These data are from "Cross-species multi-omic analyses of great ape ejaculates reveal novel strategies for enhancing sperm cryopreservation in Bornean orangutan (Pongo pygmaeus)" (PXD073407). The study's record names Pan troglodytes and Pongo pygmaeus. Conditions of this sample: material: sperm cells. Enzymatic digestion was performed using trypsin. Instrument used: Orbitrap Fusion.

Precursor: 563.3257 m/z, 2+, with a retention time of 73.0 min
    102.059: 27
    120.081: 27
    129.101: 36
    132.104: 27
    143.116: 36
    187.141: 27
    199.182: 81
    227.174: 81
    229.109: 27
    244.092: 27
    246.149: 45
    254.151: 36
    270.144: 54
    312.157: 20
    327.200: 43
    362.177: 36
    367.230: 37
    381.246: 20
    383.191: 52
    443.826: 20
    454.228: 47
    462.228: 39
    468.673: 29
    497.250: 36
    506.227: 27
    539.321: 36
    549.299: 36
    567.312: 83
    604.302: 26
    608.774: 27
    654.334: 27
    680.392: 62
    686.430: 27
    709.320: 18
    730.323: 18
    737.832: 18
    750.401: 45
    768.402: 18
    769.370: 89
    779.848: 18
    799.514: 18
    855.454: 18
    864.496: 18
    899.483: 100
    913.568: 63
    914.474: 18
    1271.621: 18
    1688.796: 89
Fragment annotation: 132.104 = y1, 199.182 = a2, 227.174 = b2, 246.149 = y2, 254.151 = internal PGV, 367.230 = internal LPGV, 381.246 = b4, 383.191 = internal PGVE, 454.228 = internal PGVEA, 567.312 = internal PGVEAL, 680.392 = b7, 899.483 = y9
ID: ILPGVEALSNI (0.99)
Modified residues: none | Explained intensity: 37% | Cleavages seen: 5 of 10 | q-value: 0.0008 | Order not fixed by the main ion series: P3-G4, V5-A7, L8-S9